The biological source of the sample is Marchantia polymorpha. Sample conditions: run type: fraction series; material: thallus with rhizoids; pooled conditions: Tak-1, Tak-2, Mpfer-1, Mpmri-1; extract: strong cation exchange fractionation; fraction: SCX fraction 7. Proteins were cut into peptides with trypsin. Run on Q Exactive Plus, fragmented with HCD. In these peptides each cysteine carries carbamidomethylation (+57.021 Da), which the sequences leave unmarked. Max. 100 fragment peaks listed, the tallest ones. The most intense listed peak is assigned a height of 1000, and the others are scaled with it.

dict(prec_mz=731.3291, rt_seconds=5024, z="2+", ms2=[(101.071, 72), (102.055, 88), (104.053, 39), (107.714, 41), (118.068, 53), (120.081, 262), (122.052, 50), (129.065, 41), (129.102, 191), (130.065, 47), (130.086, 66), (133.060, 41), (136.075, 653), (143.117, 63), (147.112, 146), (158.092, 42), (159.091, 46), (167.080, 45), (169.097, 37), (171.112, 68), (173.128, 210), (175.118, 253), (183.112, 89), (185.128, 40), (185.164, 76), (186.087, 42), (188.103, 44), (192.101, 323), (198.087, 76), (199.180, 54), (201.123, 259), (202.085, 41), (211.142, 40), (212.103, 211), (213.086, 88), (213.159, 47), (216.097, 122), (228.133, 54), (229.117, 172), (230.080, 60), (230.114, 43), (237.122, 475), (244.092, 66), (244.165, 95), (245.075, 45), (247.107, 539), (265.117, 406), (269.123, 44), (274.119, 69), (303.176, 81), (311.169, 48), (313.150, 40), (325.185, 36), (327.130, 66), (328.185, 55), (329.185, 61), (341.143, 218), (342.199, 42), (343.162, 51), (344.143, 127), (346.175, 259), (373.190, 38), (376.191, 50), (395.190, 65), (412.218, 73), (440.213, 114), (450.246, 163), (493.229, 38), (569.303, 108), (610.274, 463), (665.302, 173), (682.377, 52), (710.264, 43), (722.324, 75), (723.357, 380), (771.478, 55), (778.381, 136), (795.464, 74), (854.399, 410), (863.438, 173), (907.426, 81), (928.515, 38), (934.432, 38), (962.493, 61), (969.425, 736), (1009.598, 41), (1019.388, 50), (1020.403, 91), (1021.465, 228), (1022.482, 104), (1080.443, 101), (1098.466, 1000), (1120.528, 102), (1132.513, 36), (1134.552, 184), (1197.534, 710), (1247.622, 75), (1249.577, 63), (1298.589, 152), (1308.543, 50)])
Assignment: YTVEDMLCFQR
Estimated confidence: very high, 99%
Modifications: only the fixed ones; Precursor mass error: +0.6 ppm; Share of listed intensity explained: 60%; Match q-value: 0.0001; Organism: Marchantia polymorpha; Observed mass: 1460.644 Da; Residues the ladder does not order: none
Explained peaks: y1 at 175.118, y2 at 303.176, y3 at 450.246, y4 at 610.274, y5 at 723.357, y6 at 854.399, y7 at 969.425, y8 at 1098.466, y9 at 1197.534, y10 at 1298.589, b2 at 265.117, b4 at 493.229, y1-NH3 at 158.092, b2-H2O at 247.107, b3-H2O at 346.175, a2 at 237.122, parent-H2O++ at 722.324, TV-CO internal at 173.128, TV-H2O internal at 183.112, TV internal at 201.123, VE internal at 229.117, ED internal at 245.075, LC internal at 274.119, VED internal at 344.143, immonium Q at 101.071, immonium E at 102.055, immonium M at 104.053, immonium F at 120.081, immonium Y at 136.075